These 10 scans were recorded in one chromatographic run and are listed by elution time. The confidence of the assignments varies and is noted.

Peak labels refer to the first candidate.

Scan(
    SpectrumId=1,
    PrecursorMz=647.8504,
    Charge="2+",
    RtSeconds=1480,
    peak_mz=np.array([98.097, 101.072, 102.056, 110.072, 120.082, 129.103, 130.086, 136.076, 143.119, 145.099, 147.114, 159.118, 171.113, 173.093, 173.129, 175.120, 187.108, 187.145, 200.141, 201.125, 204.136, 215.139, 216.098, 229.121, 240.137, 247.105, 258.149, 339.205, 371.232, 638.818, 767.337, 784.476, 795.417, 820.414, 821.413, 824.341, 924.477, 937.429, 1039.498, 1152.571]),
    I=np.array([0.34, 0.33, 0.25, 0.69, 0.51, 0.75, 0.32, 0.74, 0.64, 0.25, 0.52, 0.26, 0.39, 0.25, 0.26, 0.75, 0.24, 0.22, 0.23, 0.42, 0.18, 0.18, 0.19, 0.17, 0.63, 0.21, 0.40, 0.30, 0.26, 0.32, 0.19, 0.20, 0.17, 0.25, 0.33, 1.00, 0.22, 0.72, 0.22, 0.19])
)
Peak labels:
175.120 y1
795.417 y6
1039.498 y8
1152.571 y9
371.232 b3
102.056 Imm-E
136.076 Imm-Y
Ranked matches:
#1 K(me)LDELYGTWR	75%
#2 other	25%

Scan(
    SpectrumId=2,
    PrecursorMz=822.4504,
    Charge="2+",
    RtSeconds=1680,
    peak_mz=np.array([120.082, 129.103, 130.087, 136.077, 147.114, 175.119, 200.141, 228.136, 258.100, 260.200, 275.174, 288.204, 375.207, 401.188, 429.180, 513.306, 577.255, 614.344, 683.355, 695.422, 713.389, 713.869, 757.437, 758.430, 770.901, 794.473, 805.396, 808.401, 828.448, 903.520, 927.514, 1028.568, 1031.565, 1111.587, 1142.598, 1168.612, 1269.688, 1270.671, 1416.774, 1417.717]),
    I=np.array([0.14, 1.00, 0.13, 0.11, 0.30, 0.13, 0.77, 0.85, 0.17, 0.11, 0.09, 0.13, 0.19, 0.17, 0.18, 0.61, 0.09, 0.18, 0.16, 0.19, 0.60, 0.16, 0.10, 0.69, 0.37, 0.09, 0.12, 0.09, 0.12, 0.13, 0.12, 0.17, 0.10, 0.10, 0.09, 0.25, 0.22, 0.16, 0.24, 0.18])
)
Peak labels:
147.114 y1
275.174 y2
695.422 y6
1269.688 y12
1416.774 y13
228.136 b2
375.207 b3
130.087 y1-NH3
129.103 a1
200.141 a2
120.082 Imm-F
Ranked matches:
#1 (cam)-VAFTGSTEVGHLIQK	65%
#2 other	35%

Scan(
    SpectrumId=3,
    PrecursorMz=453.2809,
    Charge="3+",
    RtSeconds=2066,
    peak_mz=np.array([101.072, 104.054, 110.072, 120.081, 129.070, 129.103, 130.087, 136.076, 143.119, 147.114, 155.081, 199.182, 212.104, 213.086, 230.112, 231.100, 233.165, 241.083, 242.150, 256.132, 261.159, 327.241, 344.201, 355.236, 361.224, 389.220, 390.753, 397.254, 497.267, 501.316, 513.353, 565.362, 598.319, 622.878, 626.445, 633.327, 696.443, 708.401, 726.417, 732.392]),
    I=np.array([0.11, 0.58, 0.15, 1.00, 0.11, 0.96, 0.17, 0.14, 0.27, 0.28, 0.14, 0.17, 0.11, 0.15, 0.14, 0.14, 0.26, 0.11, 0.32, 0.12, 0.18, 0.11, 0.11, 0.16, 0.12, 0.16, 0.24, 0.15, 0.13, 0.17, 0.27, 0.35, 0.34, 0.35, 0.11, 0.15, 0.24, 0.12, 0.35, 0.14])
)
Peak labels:
147.114 y1
513.353 y4
626.445 y5
565.362 y9(2+)
622.878 y10(2+)
633.327 b5
732.392 b6
129.103 y1-H2O
130.087 y1-NH3
120.081 Imm-F
Ranked matches:
#1 LDFK(me)DVLLRPK	65%
#2 LDFKD(me)VLLRPK	20%
#3 other	15%

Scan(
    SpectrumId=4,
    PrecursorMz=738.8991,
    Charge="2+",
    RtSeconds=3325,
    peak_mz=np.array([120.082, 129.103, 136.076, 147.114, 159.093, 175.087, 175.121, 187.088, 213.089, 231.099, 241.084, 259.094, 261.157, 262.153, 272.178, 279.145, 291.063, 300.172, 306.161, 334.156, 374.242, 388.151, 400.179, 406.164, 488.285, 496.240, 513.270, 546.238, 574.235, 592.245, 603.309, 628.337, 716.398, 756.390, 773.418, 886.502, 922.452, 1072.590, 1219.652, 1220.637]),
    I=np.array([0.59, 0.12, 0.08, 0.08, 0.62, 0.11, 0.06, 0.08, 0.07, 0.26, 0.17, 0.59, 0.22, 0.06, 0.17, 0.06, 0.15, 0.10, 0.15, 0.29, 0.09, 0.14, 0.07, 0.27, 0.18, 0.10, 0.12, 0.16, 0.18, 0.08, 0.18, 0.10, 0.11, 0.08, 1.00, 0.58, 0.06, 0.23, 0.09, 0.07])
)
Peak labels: nothing assigned
Ranked matches: no confident match

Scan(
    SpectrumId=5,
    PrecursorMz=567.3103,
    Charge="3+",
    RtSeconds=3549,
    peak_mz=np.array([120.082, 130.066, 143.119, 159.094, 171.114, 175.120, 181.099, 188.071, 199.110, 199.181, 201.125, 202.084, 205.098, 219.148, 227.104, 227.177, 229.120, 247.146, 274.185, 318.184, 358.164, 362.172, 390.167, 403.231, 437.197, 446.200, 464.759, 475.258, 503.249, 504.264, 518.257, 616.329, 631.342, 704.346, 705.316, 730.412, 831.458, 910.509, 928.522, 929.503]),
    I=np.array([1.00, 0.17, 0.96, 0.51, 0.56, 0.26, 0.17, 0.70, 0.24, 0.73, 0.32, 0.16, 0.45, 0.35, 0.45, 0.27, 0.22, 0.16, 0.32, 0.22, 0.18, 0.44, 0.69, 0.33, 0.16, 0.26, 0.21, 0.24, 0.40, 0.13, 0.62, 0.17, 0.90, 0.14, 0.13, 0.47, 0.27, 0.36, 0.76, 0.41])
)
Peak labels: nothing assigned
Ranked matches: no reliable match

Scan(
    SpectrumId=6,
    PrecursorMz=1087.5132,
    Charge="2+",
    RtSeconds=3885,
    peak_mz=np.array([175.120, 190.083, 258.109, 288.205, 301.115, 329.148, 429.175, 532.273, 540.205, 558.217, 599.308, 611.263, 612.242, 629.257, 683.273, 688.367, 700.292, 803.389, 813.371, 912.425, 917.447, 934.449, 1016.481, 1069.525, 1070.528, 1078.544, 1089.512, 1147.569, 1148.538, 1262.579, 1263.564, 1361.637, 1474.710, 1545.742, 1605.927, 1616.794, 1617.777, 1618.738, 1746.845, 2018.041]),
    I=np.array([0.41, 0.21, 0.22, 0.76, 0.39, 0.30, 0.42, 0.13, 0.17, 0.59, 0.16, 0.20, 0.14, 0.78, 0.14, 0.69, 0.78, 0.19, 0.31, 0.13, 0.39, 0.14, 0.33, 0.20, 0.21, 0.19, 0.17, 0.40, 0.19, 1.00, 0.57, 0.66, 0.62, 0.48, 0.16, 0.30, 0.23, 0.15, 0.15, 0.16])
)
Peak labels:
175.120 y1
288.205 y2
532.273 y4
688.367 y6
803.389 y7
917.447 y8
1016.481 y9
1262.579 y11
1361.637 y12
1474.710 y13
1545.742 y14
1616.794 y15
301.115 b2
429.175 b3
558.217 b4
629.257 b5
700.292 b6
813.371 b7
912.425 b8
540.205 b4-H2O
683.273 b6-NH3
258.109 internal-QE
329.148 internal-QEA
Ranked matches:
#1 (cam)-DQQEAALVDMVNDGVEDLR	70%
#2 other	30%

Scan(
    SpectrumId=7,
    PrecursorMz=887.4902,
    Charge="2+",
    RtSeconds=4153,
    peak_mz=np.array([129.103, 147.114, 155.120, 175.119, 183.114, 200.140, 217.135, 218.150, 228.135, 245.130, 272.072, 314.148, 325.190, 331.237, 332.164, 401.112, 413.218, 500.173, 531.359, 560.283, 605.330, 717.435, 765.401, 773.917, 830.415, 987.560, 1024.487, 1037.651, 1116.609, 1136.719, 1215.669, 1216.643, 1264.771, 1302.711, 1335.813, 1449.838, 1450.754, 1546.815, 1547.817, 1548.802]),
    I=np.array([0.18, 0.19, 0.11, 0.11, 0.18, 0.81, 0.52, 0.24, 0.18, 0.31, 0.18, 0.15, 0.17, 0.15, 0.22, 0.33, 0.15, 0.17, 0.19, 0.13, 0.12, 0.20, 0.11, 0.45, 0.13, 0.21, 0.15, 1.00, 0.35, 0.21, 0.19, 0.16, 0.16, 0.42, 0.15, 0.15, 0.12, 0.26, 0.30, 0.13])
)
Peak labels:
147.114 y1
218.150 y2
331.237 y3
531.359 y5
717.435 y6
987.560 y8
1116.609 y9
1215.669 y10
1302.711 y11
1546.815 y13
773.917 y13(2+)
228.135 b2
325.190 b3
129.103 y1-H2O
765.401 y13-NH3(2+)
200.140 a2
217.135 internal-PF-CO
245.130 internal-PF
332.164 internal-PFS
1547.817 y13 13C
Ranked matches:
#1 NLPFSVENK(fo)WSLLAK	90%
Molecular formula: C83H128N20O23
Precursor error: +11.1 ppm
Intensity explained: 59%
Cleavages seen: 11 of 14
Organism: Homo sapiens

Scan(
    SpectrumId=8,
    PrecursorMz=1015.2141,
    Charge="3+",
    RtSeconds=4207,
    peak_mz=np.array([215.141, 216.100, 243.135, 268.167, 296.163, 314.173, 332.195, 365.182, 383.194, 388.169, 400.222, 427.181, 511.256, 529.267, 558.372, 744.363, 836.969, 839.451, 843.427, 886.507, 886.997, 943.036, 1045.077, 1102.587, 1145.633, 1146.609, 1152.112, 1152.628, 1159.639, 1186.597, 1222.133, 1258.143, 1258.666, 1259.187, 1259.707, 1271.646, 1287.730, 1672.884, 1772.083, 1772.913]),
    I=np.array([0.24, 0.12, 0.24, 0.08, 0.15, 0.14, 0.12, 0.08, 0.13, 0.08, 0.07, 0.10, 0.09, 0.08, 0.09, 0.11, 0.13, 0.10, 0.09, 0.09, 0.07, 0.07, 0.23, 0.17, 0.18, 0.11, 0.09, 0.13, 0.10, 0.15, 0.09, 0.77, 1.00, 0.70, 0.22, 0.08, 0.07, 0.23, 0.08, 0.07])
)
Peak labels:
332.195 y3
558.372 y5
1145.633 y10
1287.730 y11
836.969 y16(2+)
886.507 y17(2+)
943.036 y18(2+)
1045.077 y20(2+)
1102.587 y21(2+)
243.135 b2
314.173 b3
529.267 b5
296.163 b3-H2O
383.194 b4-H2O
511.256 b5-H2O
215.141 a2
216.100 internal-GAS
400.222 internal-LASQ
Ranked matches:
#1 ELASQPDVDGFLVGGASLK(me)PEFVDIINAK	30%
#2 other	70%

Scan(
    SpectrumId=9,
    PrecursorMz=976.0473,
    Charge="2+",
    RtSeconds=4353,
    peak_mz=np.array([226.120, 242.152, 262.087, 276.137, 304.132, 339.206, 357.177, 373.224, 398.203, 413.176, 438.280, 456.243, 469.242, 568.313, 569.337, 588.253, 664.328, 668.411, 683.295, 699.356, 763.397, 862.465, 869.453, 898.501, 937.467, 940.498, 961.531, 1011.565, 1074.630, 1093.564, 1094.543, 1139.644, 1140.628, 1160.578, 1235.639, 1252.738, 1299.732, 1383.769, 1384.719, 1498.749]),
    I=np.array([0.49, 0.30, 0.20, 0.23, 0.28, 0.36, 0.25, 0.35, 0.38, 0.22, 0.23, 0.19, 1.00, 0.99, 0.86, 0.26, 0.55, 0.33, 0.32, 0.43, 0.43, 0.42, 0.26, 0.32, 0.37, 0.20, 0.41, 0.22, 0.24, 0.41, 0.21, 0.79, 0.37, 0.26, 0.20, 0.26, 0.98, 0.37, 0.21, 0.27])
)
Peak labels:
373.224 y3
569.337 y5
668.411 y6
898.501 y8
1011.565 y9
1139.644 y11
1252.738 y12
1383.769 y13
398.203 b3
469.242 b4
568.313 b5
699.356 b6
869.453 b8
940.498 b9
242.152 a2
Ranked matches:
#1 (fo)-LQQAVMLGALTEVPVPTR	90%
Molecular formula: C86H147N23O26S
Precursor error: +9.8 ppm
Intensity explained: 46%
Cleavages seen: 11 of 17
Organism: Homo sapiens

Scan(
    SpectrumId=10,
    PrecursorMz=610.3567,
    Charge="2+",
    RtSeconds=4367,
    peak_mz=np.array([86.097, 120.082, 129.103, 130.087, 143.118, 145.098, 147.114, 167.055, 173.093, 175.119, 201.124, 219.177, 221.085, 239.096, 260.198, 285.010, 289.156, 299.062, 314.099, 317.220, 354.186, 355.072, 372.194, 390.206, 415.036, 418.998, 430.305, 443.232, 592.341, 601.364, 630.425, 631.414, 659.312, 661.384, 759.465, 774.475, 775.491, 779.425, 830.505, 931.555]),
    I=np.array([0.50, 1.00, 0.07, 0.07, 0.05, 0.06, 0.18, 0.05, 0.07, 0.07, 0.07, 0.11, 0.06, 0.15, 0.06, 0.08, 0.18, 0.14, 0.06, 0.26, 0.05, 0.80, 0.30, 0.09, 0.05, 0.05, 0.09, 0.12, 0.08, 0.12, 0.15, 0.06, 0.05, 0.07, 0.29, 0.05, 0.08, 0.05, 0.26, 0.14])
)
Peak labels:
147.114 y1
260.198 y2
317.220 y3
430.305 y4
630.425 y6
759.465 y7
830.505 y8
931.555 y9
289.156 b2
390.206 b3
129.103 y1-H2O
130.087 y1-NH3
372.194 b3-H2O
443.232 b4-H2O
659.312 b6-H2O
145.098 internal-TA-CO
173.093 internal-TA
201.124 internal-SL
86.097 Imm-L/I
120.082 Imm-F
Ranked matches:
#1 (fo)-LFTAESLIGLK	85%
#2 other	15%
Molecular formula: C57H94N12O17
Precursor error: +10.5 ppm
Intensity explained: 64%
Cleavages seen: 8 of 10
Organism: Homo sapiens

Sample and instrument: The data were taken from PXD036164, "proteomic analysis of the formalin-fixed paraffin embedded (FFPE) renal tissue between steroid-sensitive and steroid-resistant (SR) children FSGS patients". The sample material stems from Homo sapiens. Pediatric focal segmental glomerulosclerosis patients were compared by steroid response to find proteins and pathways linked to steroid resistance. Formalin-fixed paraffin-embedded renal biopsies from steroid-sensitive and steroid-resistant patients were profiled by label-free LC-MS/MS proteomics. The sample: material: kidney biopsy, formalin-fixed paraffin-embedded; clinical group: focal segmental glomerulosclerosis (children). The protein sample was treated with trypsin for digestion. Fragmentation: HCD; instrument: Q Exactive HF.